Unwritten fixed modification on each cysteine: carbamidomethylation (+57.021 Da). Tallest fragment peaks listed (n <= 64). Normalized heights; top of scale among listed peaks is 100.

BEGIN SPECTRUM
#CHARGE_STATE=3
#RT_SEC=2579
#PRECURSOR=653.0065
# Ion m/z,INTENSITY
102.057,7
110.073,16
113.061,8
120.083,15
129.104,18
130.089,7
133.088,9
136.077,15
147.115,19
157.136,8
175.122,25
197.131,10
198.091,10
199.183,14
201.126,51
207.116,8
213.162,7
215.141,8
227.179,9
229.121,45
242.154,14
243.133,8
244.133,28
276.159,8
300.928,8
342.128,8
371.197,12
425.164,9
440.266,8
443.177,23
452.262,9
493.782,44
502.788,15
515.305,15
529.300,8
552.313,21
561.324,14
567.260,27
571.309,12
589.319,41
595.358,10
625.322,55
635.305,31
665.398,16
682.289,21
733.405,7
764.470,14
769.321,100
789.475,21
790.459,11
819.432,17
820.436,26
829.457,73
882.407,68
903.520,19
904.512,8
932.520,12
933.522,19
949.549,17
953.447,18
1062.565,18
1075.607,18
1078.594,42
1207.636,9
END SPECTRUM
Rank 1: ILTHGGPLNTAISDNYDR
Probability correct: 99%
Competing matches: -
PTMs: none; Error: +14.1 ppm; Intensity explained: 36%; Cleavages seen: 9 of 17; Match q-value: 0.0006; Source protein: PF03932 family protein CutC (cutC, A0A1D2LQ14); Species: Brochothrix thermosphacta; Observed mass: 1955.998 Da; Order taken from the database: T3-L8, N15-D17
Peak labels: 175.122 (y1), 567.260 (y4), 682.289 (y5), 769.321 (y6), 882.407 (y7), 953.447 (y8), 227.179 (b2), 789.475 (b8), 903.520 (b9), 452.262 (b9 2+), 502.788 (b10 2+), 1075.607 (b11), 561.324 (b6-H2O), 493.782 (b10-H2O 2+), 529.300 (b11-H2O 2+), 199.183 (a2), 110.073 (immonium H), 136.077 (immonium Y)
Another precursor seems to contribute: VEEGQVIYIEK (2+, m/z 653.86): 147.115 (y1), 229.121 (b2), 276.159 (y2), 552.313 (y4), 665.398 (y5), 764.470 (y6), 949.549 (y8), 1078.594 (y9), 1207.636 (y10)

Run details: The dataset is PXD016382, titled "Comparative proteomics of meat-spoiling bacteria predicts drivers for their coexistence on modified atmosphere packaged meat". Conditions of this sample: material: bacterial cells; medium: meat simulation medium; time: exponential growth phase. Digested with trypsin. The peptide ions were fragmented by HCD; the mass spectrometer was Q Exactive HF-X.